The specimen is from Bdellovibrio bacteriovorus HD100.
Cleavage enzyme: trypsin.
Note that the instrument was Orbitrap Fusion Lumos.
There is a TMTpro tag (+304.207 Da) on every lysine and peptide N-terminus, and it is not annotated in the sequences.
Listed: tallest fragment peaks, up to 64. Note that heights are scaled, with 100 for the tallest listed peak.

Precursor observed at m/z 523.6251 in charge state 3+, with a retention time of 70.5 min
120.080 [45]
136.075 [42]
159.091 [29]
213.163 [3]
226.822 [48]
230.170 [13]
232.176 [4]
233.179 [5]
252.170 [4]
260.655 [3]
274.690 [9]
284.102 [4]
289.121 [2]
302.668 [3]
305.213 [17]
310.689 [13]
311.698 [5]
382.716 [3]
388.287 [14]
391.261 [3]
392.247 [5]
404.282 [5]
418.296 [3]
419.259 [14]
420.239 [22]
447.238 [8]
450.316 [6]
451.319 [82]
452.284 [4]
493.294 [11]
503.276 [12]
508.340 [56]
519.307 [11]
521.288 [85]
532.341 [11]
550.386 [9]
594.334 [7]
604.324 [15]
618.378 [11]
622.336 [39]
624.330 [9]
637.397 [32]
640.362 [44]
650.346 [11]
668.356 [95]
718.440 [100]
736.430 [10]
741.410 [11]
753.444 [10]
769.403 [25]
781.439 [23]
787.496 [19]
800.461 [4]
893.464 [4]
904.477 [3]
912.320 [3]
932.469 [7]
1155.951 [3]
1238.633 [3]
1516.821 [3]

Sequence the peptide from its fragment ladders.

The 3+ precursor at m/z 523.6251 corresponds to a neutral mass of 1567.853 Da.

y series, read from the C-terminus, beginning at water plus a proton (19.018):
y1 451.319: +432.301 = K(+304.21)
y2 637.397: +186.078 = W
y3 800.461: +163.064 = Y
End of the y ladder to MH+: 768.40 = a gap of unknown composition

b series, read from the N-terminus, starting from a proton (1.007):
b1 392.247: +391.240 = S with the terminal +304.21
b2 521.288: +129.041 = E
b3 622.336: +101.048 = T
b4 769.403: +147.067 = F
b5 932.469: +163.066 = Y
Last b -> MH+ - H2O (whole peptide): 618.38 = a gap that may be K(+304.21) + W (this step gives no order)

So the match is SETFYWK, and its mass works out to 1567.853 Da.

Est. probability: 0.99
Peak identities: b2 = 521.288 | y1 = 451.319 | imm(F) = 120.080 | imm(Y) = 136.075 | b3 = 622.336 | y2 = 637.397 | imm(W) = 159.091 | b4 = 769.403 | tag ion = 305.213 | b3-H2O = 604.324 | y2-NH3++ = 310.689 | b2-H2O = 503.276 | a4 = 741.410 | a2 = 493.294 | b5 = 932.469 | b1 = 392.247 | y3 = 800.461 | a5 = 904.477